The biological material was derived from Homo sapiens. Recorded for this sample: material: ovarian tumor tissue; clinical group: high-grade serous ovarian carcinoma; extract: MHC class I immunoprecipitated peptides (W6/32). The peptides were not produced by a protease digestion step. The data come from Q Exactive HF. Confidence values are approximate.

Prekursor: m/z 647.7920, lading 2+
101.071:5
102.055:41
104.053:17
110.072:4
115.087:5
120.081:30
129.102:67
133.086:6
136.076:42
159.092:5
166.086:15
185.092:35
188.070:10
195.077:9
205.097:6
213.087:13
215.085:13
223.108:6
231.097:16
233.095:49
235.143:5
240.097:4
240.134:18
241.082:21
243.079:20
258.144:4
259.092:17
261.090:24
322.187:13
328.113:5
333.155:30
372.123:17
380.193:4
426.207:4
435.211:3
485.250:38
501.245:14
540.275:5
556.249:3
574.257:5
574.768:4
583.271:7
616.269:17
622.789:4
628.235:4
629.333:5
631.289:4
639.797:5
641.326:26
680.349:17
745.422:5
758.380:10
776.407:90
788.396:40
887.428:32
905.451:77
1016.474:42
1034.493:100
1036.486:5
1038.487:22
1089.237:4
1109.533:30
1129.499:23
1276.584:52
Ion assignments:
  166.086 y1 +F
  322.187 y2 +R
  485.250 y3 +Y
  776.407 y5 +KY
  905.451 y6 +E
  1034.493 y7 +E
  583.271 y8++ +M
  261.090 b2 +EM
  1129.499 b8
  631.289 y4-NH3
  380.193 y5-NH3++
  1016.474 y7-H2O
  243.079 b2-H2O
  372.123 b3-H2O
  556.249 b8-H2O++
  102.055 a1
  233.095 a2
  231.097 int(EE-CO)
  240.134 int(EK-H2O)
  241.082 int(EE-H2O)
  258.144 int(EK)
  259.092 int(EE)
  104.053 immonium M
  120.081 immonium F
  136.076 immonium Y
Putative peptide: EMEEKYYRF
Est. probability: 99%
Modifications: none
Elemental formula: C59H83N13O18S
Calculated monoisotopic mass: 1293.5700 Da
Precursor mass error: -0.4 ppm
Matched intensity: 58%
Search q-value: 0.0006
Protein match: Chromodomain-helicase-DNA-binding protein 3 (CHD3, Q12873)
Position in protein: 616-624
Taxon: Homo sapiens
Observed mass: 1293.569 Da
Order not shown by the fragments: K5-Y6